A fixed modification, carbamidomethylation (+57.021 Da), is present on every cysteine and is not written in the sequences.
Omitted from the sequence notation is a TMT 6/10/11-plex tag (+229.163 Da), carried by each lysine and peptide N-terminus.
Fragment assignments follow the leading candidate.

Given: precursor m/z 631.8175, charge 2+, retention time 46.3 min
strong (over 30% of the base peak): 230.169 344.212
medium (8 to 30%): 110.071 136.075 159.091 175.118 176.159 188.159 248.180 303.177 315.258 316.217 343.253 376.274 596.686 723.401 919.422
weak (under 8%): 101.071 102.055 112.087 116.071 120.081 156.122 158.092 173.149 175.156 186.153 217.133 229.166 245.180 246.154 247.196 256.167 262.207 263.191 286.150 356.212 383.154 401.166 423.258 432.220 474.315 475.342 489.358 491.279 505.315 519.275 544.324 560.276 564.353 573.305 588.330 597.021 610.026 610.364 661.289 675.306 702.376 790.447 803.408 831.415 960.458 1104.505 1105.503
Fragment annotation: 175.118 [y(1)]; 303.177 [y(2)]; 432.220 [y(3)]; 675.306 [y(6)]; 919.422 [y(8)]; 344.212 [b(1)]; 588.330 [b(3)]; 702.376 [b(5)]; 831.415 [b(6)]; 960.458 [b(7)]; 158.092 [y(1)-NH3]; 286.150 [y(2)-NH3]; 423.258 [b(2)-H2O]; 316.217 [a(1)]; 101.071 [immonium Q]; 102.055 [immonium E]; 112.087 [immonium R-NH3]; 120.081 [immonium F]; 230.169 [whole tag]
Plausible peptides:
1. NPFGGEEQR (confidence 99%)
Error: -3.9 ppm
Matched intensity: 47%
Cleavages seen: 6 of 8
Neutral mass: 1261.620 Da
Order not shown by the fragments: P2-F3

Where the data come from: The sample comes from Mus musculus. The sample: material: CD4+ T cell blasts; extract: streptavidin affinity purification; mixed: p110δ-AviTag vs control pull-down, unstimulated vs TCR-stimulated. For digestion, trypsin was used. Data were collected with HCD fragmentation on Q Exactive Plus.